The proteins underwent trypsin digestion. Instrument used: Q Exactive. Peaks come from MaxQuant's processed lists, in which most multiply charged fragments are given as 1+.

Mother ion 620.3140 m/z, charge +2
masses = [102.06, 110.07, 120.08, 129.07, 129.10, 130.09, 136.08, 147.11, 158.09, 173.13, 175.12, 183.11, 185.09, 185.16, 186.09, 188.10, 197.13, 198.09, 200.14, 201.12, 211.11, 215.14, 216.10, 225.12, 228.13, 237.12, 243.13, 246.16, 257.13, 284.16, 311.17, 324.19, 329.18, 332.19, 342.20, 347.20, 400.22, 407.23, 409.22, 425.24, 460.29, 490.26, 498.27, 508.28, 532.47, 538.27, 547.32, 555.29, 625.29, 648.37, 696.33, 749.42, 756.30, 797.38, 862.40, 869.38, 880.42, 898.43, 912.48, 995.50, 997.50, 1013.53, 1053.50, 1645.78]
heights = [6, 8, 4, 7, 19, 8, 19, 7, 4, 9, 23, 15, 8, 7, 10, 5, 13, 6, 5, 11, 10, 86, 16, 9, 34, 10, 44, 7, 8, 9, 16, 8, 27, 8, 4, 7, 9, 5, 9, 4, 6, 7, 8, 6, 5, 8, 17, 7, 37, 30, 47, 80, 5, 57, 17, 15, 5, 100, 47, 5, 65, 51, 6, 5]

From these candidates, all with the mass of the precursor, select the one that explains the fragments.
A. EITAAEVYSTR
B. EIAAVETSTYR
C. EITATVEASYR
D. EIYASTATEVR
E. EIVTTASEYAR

E fits best.

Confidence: very strong, 99%
Peak assignments: 898.43 y8; 215.14 a2; 997.50 y9; 797.38 y7; 696.33 y6; 243.13 b2; 625.29 y5; 175.12 y1; 136.08 Y immonium; 183.11 internal VT-H2O; 201.12 internal VT; 173.13 internal VT-CO; 409.22 y3; 225.12 b2-H2O; 324.19 b3-H2O; 538.27 y4; 246.16 y2; 102.06 a1; 880.42 y8-H2O; 425.24 b4-H2O; 158.09 y1-NH3; 342.20 b3